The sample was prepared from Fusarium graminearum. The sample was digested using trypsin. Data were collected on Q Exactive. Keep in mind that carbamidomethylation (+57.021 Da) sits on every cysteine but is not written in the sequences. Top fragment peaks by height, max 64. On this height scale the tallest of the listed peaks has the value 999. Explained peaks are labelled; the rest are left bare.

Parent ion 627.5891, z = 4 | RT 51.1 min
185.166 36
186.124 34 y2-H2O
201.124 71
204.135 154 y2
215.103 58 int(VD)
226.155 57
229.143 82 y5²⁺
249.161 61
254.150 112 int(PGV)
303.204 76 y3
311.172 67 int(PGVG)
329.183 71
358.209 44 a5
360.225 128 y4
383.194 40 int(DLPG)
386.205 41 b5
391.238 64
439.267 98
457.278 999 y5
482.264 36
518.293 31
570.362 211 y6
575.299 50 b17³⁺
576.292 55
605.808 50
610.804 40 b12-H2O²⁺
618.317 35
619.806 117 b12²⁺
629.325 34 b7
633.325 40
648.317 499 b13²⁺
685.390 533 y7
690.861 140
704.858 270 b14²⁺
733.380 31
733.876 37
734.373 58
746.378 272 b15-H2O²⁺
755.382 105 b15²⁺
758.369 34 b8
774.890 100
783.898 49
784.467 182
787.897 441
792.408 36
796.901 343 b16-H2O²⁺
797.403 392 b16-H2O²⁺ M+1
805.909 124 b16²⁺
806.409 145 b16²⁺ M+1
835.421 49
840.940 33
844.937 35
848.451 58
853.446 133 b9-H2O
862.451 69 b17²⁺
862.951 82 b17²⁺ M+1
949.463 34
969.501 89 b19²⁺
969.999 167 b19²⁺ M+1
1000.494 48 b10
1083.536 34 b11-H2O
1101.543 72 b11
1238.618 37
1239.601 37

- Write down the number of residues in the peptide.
  25 residues in total.

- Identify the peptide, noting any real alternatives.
  SGIGAKDELETHGITTLVDLPGVGK
Probability correct: 99%
Could also be: nothing close
Looks chimeric with: LYVGNLSWNTTDETLR (3+, m/z 627.98): y4 518.293, y5 633.325, y6 734.373, y7 835.421, y8 949.463